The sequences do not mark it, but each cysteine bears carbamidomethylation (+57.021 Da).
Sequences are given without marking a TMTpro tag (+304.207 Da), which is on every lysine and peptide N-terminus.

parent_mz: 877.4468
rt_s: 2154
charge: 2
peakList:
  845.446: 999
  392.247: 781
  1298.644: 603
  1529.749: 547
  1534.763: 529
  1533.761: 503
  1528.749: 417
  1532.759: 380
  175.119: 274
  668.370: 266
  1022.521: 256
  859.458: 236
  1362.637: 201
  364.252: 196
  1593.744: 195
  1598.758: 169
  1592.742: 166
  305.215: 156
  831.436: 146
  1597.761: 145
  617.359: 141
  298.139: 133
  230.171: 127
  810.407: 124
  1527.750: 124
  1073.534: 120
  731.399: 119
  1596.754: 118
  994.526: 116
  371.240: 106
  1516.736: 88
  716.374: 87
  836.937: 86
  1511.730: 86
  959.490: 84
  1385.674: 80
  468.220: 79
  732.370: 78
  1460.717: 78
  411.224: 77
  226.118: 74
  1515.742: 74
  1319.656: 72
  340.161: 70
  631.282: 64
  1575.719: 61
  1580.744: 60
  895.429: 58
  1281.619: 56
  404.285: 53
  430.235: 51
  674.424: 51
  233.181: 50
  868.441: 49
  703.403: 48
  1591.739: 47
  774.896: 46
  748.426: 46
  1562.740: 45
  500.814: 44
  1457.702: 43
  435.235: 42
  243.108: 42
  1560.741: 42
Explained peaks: y1 at 175.12 | y3 at 435.24 | y6 at 732.37 | y7 at 895.43 | y11 at 1362.64 | b1 at 392.25 | b3 at 617.36 | b4 at 731.40 | b5 at 859.46 | b6 at 1022.52 | b9 at 1319.66 | y3-CH4SO at 371.24 | y6-CH4SO at 668.37 | y7-CH4SO at 831.44 | y8-CH4SO at 959.49 | y9-CH4SO at 1073.53 | y11-CH4SO at 1298.64 | b11-NH3 at 1562.74 | a1 at 364.25 | a4 at 703.40 | a6 at 994.53 | p-CH4SO 2+ at 845.45 | p-H2O 2+ at 868.44 | int. PAE at 298.14 | int. PQN at 340.16 | int. PAEL at 411.22 | int. PQNQ at 468.22 | int. PQNQY at 631.28 | whole tag at 305.22
Best hit: SPQNQYPAELM(ox)R, 99%
Formula: C69[13C]7H121N19[15N]2O24S
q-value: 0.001
Species: Homo sapiens
Stretches of unproven order: P2-Q3, P7-E9, L10-M11

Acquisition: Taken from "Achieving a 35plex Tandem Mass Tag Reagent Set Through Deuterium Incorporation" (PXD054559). Derived from Homo sapiens. Experimental condition: material: cells. Peptides were generated by digestion with trypsin. Fragmentation = HCD.